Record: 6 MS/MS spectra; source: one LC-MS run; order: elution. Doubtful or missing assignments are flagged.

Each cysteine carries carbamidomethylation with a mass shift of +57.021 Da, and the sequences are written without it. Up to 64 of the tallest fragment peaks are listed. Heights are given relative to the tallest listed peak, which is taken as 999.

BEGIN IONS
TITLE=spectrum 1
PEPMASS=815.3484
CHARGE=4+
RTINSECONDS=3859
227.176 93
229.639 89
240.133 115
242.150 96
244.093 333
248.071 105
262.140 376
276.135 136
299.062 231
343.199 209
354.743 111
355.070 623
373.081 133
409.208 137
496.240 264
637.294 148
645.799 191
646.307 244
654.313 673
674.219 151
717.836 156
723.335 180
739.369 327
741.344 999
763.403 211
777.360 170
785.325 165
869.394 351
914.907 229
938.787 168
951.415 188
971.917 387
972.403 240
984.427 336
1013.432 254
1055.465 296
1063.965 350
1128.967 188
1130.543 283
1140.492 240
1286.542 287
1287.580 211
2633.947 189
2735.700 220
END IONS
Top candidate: MTVAHM[Oxidation]WFDN[Deamidated]QIHEADTTEDQSGTSFDK
How sure: 0.60
Competing matches: M[Oxidation]TVAHMWFDN[Deamidated]QIHEADTTEDQSGTSFDK - 0.10; M[Oxidation]TVAHMWFDNQ[Deamidated]IHEADTTEDQSGTSFDK - 0.05; something unlisted - 0.25
Peak annotations (best match):
mz,ion
741.344,y7
654.313,y6
262.140,y2
869.394,y8
984.427,y9
1286.542,y22^2
496.240,y4
972.403,b16^2
1128.967,b19-18^2
723.335,y7-18
409.208,y3

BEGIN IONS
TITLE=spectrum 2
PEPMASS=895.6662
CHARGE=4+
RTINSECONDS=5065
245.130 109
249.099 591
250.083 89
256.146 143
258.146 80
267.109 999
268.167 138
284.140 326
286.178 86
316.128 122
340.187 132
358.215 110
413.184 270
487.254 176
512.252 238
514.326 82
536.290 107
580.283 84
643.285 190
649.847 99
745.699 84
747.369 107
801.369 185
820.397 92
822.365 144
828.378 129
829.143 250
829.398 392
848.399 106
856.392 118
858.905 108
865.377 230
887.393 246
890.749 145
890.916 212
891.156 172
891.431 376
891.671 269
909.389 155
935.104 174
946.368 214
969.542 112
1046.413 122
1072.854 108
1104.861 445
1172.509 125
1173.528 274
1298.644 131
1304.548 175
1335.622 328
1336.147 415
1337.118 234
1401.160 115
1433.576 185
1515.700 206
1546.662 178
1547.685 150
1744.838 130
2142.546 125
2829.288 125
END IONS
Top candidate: EHPWEVMPDLYFYRDPEEIEKEEQ[Deamidated]AAAEK
How sure: 0.60
Competing matches: EHPWEVMPDLYFYRDPEEIEKEEQAAAEK as its M+1 isotope - 0.15; something unlisted - 0.25
Peak annotations (best match):
mz,ion
267.109,b2
249.099,b2-18
1336.147,y22^2
829.398,y27^4 13C
1173.528,y19^2
413.184,internal-PWE
829.143,y27^4
512.252,internal-PWEV
1515.700,y25^2
801.369,y14^2
891.156,prec-18^4
909.389,b7
858.905,y15^2
820.397,y20^3
258.146,y2-18

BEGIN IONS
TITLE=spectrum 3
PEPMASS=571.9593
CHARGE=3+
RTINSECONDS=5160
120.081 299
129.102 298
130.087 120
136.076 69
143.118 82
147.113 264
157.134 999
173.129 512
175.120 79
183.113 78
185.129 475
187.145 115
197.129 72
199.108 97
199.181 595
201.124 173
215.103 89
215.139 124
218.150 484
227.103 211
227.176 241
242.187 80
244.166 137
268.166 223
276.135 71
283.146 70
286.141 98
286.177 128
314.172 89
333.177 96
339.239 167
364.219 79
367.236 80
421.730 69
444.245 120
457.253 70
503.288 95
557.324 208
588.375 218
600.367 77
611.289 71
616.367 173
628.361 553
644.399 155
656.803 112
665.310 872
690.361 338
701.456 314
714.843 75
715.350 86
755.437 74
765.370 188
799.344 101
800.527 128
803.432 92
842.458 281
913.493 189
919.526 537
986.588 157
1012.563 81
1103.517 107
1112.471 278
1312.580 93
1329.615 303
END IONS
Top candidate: ALTVPELTQQMFDAK, carrying a sodium ion in place of a proton (+21.982 Da) at an undetermined site
How sure: 0.90
Peak annotations:
mz,ion
157.134,a2
665.310,y11^2
218.150,y2
185.129,b2
1329.615,y11
120.081,Imm-F
129.102,y1-18
147.113,y1
268.166,b3-18
765.370,y13^2
201.124,y2-17
286.177,b3
130.087,y1-17
656.803,y11-17^2
333.177,y3
1312.580,y11-17
715.350,y12^2 13C
367.236,b4-18
714.843,y12^2
611.289,y5

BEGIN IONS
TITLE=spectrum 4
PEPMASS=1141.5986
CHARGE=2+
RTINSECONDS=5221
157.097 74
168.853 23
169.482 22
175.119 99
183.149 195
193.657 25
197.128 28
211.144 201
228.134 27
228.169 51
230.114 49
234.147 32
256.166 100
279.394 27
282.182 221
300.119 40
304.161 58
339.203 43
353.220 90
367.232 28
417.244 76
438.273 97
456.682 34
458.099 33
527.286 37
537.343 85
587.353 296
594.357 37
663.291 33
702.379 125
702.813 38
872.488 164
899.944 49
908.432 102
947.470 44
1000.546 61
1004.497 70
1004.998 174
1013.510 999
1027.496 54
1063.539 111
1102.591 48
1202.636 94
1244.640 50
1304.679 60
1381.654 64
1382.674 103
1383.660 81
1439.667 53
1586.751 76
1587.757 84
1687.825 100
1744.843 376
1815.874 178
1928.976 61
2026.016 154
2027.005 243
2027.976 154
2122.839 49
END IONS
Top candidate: no peptide assigned

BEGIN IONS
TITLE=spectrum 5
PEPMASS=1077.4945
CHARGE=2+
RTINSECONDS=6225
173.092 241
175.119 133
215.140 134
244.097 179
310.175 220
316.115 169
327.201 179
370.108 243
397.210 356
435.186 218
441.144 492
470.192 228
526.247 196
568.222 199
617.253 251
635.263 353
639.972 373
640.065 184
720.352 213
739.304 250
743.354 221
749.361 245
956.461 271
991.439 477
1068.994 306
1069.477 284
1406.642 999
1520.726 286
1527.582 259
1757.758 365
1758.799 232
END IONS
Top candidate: TAFDEAIAELDTLSEESYK with a sodium ion in place of a proton (+21.982 Da) (unlocalised)
How sure: 0.40
Competing matches: something unlisted - 0.60
Peak annotations:
mz,ion
1406.642,y12
991.439,y17^2
1757.758,b16
397.210,y3
635.263,b6
1068.994,prec-17^2
956.461,y8
617.253,b6-18
173.092,b2
310.175,y2
435.186,b4
526.247,y4
316.115,internal-DEA
215.140,internal-TL

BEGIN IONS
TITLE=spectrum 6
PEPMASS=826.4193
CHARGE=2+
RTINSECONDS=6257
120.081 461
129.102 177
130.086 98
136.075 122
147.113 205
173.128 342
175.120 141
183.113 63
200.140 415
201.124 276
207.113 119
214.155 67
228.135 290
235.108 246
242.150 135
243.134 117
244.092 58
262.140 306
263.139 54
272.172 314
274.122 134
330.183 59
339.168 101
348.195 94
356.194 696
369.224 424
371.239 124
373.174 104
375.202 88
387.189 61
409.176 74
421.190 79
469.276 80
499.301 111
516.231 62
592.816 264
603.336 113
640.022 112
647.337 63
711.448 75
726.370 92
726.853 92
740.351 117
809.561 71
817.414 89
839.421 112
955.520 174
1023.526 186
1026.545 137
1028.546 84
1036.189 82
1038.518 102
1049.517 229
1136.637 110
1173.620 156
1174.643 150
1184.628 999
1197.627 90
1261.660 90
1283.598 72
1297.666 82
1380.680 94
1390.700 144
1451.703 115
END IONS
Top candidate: SLADELALVDVLEDK with a sodium ion in place of a proton (+21.982 Da); the site is not settled
How sure: 0.90
Peak annotations:
mz,ion
173.128,a2
262.140,y2
201.124,b2
1049.517,b10
147.113,y1
1023.526,y9
129.102,y1-18
1390.700,b13
740.351,y6
1451.703,y13
603.336,y5
839.421,y7
1136.637,y10
373.174,y3-18
130.086,y1-17
1380.680,y12
726.370,y13^2
1261.660,b12
817.414,prec-18^2
183.113,b2-18
516.231,b5
387.189,b4

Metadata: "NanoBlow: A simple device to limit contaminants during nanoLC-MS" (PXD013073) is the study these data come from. The biological source of the sample is Mus musculus. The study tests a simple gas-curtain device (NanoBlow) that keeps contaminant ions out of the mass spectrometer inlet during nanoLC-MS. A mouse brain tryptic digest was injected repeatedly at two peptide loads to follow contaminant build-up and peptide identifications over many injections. Cleaved with trypsin. Instrument and fragmentation method: Q Exactive, HCD.